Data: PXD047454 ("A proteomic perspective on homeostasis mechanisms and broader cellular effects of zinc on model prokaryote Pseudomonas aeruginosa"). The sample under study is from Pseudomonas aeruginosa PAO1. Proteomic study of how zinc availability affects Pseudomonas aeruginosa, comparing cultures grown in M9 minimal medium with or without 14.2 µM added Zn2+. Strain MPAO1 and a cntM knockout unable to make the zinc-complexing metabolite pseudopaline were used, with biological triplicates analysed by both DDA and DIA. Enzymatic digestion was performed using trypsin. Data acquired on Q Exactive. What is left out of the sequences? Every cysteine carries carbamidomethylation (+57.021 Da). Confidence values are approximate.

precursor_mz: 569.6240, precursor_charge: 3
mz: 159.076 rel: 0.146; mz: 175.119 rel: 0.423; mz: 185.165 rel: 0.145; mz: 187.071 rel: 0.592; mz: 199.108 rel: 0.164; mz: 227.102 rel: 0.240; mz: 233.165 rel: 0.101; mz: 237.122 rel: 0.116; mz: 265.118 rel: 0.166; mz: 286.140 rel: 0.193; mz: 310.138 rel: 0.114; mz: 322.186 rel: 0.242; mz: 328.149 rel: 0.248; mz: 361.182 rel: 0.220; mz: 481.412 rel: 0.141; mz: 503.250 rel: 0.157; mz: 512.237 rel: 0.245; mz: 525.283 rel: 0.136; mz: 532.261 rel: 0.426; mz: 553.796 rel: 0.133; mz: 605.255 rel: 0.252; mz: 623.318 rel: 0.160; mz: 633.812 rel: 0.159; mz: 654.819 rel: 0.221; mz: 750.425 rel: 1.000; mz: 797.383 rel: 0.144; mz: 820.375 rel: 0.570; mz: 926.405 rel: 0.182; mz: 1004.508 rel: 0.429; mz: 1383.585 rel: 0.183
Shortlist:
- IPETYVALSKEDADR | 99%
Elemental formula: C74H119N19O27; Theoretical neutral mass: 1705.8523 Da; Share of listed intensity explained: 33%; Cleavages seen: 7 of 14; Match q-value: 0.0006; Protein match: NADH-quinone oxidoreductase subunit G (nuoG, Q9I0J6)
Labelled peaks: 175.119 = y1 | 310.138 = internal PET-H2O | 328.149 = internal PET | 361.182 = y3 | 605.255 = y5 | 633.812 = y11 2+ | 797.383 = y14 2+ | 820.375 = y7 | 1004.508 = y9